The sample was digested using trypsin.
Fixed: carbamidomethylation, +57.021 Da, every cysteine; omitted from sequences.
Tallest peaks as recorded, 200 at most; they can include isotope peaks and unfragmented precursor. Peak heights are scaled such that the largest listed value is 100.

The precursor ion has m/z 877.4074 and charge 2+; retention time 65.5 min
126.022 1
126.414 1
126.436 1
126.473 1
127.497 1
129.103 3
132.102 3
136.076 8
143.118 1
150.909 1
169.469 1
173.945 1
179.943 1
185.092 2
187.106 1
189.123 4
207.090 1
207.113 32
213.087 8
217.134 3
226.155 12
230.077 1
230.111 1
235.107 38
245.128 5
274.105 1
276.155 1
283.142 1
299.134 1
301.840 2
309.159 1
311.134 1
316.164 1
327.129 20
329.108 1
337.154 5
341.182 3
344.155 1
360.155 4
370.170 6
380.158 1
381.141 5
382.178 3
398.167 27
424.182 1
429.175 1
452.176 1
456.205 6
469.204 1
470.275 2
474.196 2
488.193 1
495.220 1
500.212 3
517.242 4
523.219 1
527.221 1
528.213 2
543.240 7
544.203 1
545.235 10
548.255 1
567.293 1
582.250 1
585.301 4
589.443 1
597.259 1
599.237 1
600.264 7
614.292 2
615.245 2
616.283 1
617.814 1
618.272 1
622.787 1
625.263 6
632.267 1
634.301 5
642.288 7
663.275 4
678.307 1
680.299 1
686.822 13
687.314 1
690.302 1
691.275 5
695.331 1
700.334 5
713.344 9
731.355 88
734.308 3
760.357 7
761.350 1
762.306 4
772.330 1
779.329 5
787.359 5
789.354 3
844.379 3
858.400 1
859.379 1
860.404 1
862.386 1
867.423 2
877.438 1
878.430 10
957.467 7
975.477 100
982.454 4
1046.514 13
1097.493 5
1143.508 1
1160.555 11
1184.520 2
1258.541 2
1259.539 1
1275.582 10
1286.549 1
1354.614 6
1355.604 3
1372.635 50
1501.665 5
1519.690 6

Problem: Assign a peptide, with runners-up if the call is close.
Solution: AYFPDNAPFPKDDSGL
Confidence in the match: almost certain

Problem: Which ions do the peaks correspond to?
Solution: 975.477: y9, 731.355: y7, 1372.635: y13, 235.107: b2, 207.113: a2, 398.167: int. PDNA, 327.129: int. PDN, 686.822: y13++, 1046.514: y10, 226.155: int. PK, 1160.555: y11, 1275.582: y12, 713.344: y7-H2O, 136.076: Y immonium, 213.087: int. PD, 600.264: int. PKDDSG, 642.288: int. PDNAPF, 760.357: y14++, 543.240: int. PKDDS, 957.467: y9-H2O, 1354.614: y13-H2O, 1519.690: y14, 456.205: int. PKDD, 691.275: b6-NH3, 634.301: y6, 779.329: b7, 245.128: int. FP, 189.123: y2, 762.306: b7-NH3, 585.301: int. PFPKD, 360.155: int. FPD, 341.182: int. PKD, 382.178: b3, 217.134: int. FP-CO, 132.102: y1, 474.196: int. FPDN, 185.092: int. PD-CO, 470.275: int. PFPK, 495.220: int. PDNAP, 276.155: y3, 230.077: int. DN, 488.193: y5-H2O, 316.164: int. APF, 523.219: int. YFPD, 678.307: y13-NH3++